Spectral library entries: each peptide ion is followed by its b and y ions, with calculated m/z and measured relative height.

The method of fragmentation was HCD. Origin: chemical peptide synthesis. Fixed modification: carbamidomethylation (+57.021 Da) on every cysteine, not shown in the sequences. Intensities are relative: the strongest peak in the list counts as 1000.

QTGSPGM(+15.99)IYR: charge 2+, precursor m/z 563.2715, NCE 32
m/z: 175.119 | I: 143 y1
m/z: 230.114 | I: 166 b2
m/z: 287.135 | I: 26 b3
m/z: 328.165 | I: 43 y5^2
m/z: 338.182 | I: 149 y2
m/z: 374.167 | I: 51 b4
m/z: 376.692 | I: 1000 y6^2
m/z: 420.208 | I: 75 y7^2
m/z: 451.266 | I: 138 y3
m/z: 598.302 | I: 73 y4
m/z: 655.323 | I: 244 y5
m/z: 752.376 | I: 999 y6
m/z: 839.408 | I: 79 y7
m/z: 896.429 | I: 417 y8
m/z: 997.477 | I: 93 y9

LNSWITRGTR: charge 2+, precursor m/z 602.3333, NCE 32
m/z: 175.119 | I: 1000 y1
m/z: 228.134 | I: 670 b2
m/z: 276.167 | I: 48 y2
m/z: 295.672 | I: 55 y5^2
m/z: 315.166 | I: 409 b3
m/z: 333.188 | I: 319 y3
m/z: 352.214 | I: 48 y6^2
m/z: 488.770 | I: 354 y8^2
m/z: 501.246 | I: 162 b4
m/z: 515.277 | I: 40 b9^2
m/z: 545.791 | I: 379 y9^2
m/z: 590.337 | I: 116 y5
m/z: 703.421 | I: 110 y6
m/z: 976.532 | I: 79 y8
m/z: 1029.548 | I: 260 b9
m/z: 1090.575 | I: 29 y9

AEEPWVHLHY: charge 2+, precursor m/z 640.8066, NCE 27
m/z: 182.081 | I: 179 y1
m/z: 201.087 | I: 795 b2
m/z: 319.140 | I: 184 y2
m/z: 330.130 | I: 180 b3
m/z: 427.719 | I: 53 y6^2
m/z: 432.224 | I: 84 y3
m/z: 476.245 | I: 949 y7^2
m/z: 540.767 | I: 68 y8^2
m/z: 550.270 | I: 109 b9^2
m/z: 569.283 | I: 301 y4
m/z: 605.288 | I: 24 y9^2
m/z: 613.262 | I: 32 b5
m/z: 668.352 | I: 201 y5
m/z: 712.330 | I: 42 b6
m/z: 849.389 | I: 30 b7
m/z: 854.431 | I: 168 y6
m/z: 951.484 | I: 1000 y7
m/z: 962.473 | I: 26 b8
m/z: 1080.526 | I: 119 y8
m/z: 1099.532 | I: 26 b9

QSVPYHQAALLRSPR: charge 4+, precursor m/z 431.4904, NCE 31
m/z: 175.119 | I: 94 y1
m/z: 216.098 | I: 25 b2
m/z: 272.172 | I: 26 y2
m/z: 314.698 | I: 21 y5^2
m/z: 315.166 | I: 11 b3
m/z: 337.873 | I: 13 y9^3
m/z: 359.204 | I: 43 y3
m/z: 371.240 | I: 34 y6^2
m/z: 383.560 | I: 583 y10^3
m/z: 406.759 | I: 159 y7^2
m/z: 437.914 | I: 272 y11^3
m/z: 442.277 | I: 510 y8^2
m/z: 470.265 | I: 866 y12^3
m/z: 503.288 | I: 54 y13^3
m/z: 506.307 | I: 1000 y9^2
m/z: 574.836 | I: 949 y10^2
m/z: 656.368 | I: 402 y11^2
m/z: 704.894 | I: 262 y12^2

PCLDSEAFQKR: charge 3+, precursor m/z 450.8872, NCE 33
m/z: 175.119 | I: 726 y1
m/z: 258.091 | I: 596 b2
m/z: 289.674 | I: 276 y4^2
m/z: 303.214 | I: 307 y2
m/z: 325.193 | I: 297 y5^2
m/z: 371.175 | I: 202 b3
m/z: 431.272 | I: 845 y3
m/z: 433.230 | I: 260 y7^2
m/z: 486.202 | I: 496 b4
m/z: 490.743 | I: 188 y8^2
m/z: 547.285 | I: 175 y9^2
m/z: 573.234 | I: 220 b5
m/z: 578.341 | I: 1000 y4
m/z: 627.301 | I: 149 y10^2
m/z: 649.378 | I: 856 y5
m/z: 702.276 | I: 157 b6
m/z: 778.421 | I: 199 y6
m/z: 865.453 | I: 396 y7

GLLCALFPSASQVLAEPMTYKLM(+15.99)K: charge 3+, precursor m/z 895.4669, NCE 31
m/z: 147.113 | I: 148 y1
m/z: 171.113 | I: 452 b2
m/z: 268.167 | I: 62 y4^2
m/z: 284.197 | I: 583 b3
m/z: 294.148 | I: 226 y2
m/z: 407.232 | I: 167 y3
m/z: 444.228 | I: 166 b4
m/z: 514.269 | I: 77 y8^2
m/z: 515.265 | I: 559 b5
m/z: 535.327 | I: 257 y4
m/z: 628.349 | I: 393 b6
m/z: 698.391 | I: 199 y5
m/z: 775.417 | I: 233 b7
m/z: 799.438 | I: 122 y6
m/z: 827.931 | I: 90 y14^2
m/z: 863.449 | I: 122 y15^2
m/z: 955.492 | I: 891 y17^2
m/z: 1027.531 | I: 1000 y8
m/z: 1029.026 | I: 397 y18^2
m/z: 1030.539 | I: 469 b10
m/z: 1085.568 | I: 134 y19^2
m/z: 1121.087 | I: 168 y20^2
m/z: 1156.574 | I: 308 y9
m/z: 1227.611 | I: 407 y10
m/z: 1340.695 | I: 319 y11
m/z: 1439.764 | I: 108 y12

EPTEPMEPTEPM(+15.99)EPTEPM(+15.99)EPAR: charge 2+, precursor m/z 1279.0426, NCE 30
m/z: 175.119 | I: 71 y1
m/z: 227.103 | I: 42 b2
m/z: 328.150 | I: 445 b3
m/z: 343.209 | I: 446 y3
m/z: 457.193 | I: 334 b4
m/z: 472.251 | I: 63 y4
m/z: 685.286 | I: 474 b6
m/z: 708.810 | I: 167 y12^2
m/z: 716.340 | I: 1000 y6
m/z: 814.329 | I: 426 b7
m/z: 845.382 | I: 53 y7
m/z: 872.382 | I: 338 y15^2
m/z: 1043.483 | I: 755 y9
m/z: 1050.950 | I: 382 y18^2
m/z: 1141.472 | I: 164 b10
m/z: 1416.613 | I: 671 y12
m/z: 1743.756 | I: 312 y15